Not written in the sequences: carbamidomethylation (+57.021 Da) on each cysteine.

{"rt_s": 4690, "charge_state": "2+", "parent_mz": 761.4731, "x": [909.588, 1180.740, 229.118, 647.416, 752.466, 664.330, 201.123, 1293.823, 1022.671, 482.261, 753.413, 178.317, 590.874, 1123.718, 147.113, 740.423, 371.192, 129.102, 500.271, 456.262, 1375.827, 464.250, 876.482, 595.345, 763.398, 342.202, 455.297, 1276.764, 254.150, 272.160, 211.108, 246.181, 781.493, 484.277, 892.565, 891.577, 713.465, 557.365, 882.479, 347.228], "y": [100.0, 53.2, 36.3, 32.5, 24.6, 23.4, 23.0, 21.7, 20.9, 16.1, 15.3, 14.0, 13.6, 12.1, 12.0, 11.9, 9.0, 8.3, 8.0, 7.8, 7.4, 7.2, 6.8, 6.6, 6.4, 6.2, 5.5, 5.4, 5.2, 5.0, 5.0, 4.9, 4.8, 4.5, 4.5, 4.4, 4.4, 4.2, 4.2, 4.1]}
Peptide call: EVIGTLPVRPLTVK - 75%; alternatively EVLGTLPVRPLTVK - 25%
Neutral mass: 1520.932 Da
Marked peaks, taking the likeliest candidate:
y1-18: 129.102
y1: 147.113
a2: 201.123
b2-18: 211.108
b2: 229.118
y2: 246.181
IGT-18 internal: 254.150
IGT internal: 272.160
b3: 342.202
y3: 347.228
y8^2: 455.297
b5-18: 482.261
b5: 500.271
y5: 557.365
y11^2: 590.874
b6-18: 595.345
y12^2: 647.416
y6: 713.465
p-18^2: 752.466
y8-18: 891.577
y8-17: 892.565
y8: 909.588
y9: 1022.671
y10: 1123.718
y11: 1180.740
b12: 1276.764
y12: 1293.823
b13: 1375.827

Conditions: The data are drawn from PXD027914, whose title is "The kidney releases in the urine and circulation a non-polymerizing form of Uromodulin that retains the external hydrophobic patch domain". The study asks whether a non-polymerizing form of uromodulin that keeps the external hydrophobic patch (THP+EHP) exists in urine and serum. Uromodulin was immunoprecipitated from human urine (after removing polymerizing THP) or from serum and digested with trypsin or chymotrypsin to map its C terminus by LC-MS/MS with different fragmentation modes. Conditions of this sample: organism: Homo sapiens; method: Orbitrap Fusion Lumos, trypsin digest, EThcD. The protease here was trypsin. Fragmented by HCD.